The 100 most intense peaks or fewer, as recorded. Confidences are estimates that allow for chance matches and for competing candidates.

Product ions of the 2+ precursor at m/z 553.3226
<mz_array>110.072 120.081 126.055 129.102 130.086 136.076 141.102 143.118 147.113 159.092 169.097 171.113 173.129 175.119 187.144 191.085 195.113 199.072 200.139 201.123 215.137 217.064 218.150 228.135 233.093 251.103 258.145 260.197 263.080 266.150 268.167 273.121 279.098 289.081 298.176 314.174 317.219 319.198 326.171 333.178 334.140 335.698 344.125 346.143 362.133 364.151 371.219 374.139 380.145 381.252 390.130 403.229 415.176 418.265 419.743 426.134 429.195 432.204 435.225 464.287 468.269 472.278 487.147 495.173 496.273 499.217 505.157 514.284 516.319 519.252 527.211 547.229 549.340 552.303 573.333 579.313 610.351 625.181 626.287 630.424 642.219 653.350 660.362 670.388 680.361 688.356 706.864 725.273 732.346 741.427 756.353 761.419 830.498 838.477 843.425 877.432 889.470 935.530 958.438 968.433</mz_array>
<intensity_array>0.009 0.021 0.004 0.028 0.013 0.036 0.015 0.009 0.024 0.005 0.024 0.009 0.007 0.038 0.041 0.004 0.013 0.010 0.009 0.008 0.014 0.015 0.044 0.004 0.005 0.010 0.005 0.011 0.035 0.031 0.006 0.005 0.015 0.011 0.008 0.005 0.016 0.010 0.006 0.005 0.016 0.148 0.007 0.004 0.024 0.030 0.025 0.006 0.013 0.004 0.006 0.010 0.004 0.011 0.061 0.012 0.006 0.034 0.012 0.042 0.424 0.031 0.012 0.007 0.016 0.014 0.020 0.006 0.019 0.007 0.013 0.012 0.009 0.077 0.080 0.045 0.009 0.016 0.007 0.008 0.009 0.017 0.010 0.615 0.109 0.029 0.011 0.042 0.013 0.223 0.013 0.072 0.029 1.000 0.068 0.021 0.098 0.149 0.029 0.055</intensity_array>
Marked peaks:
* 175.119 = y1 +R
* 403.229 = y3 +ID
* 516.319 = y4 +L
* 573.333 = y5 +G
* 670.388 = y6 +P
* 335.698 = y6^2
* 741.427 = y7 +A
* 371.219 = y7^2
* 838.477 = y8 +P
* 419.743 = y8^2
* 935.530 = y9 +P
* 468.269 = y9^2
* 171.113 = b2 +VA
* 268.167 = b3 +P
* 273.121 = y2-17
* 143.118 = a2
* 141.102 = internal-AP-28
* 169.097 = internal-AP
* 195.113 = internal-PP
* 266.150 = internal-APP
* 381.252 = internal-PGLI
* 496.273 = internal-PGLID
* 549.340 = internal-PAPGLI
Best hit: VAPPAPGLIDR
ID confidence: very high, 99%
Modified residues: none
Share of listed intensity explained: 65%
Precursor neutral mass: 1104.631 Da
Order not shown by the fragments: V1-A2, I9-D10

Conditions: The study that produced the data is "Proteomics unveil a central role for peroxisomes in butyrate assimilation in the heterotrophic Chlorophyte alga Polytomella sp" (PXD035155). The biological material was derived from Polytomella sp. SAG 198.80. Sample details: strain: SAG 198.80; material: cells; medium: HBP medium with butyrate (1 gC/L); time: exponential growth phase. The digestion used trypsin. The experiment used Q Exactive HF as its mass spectrometer.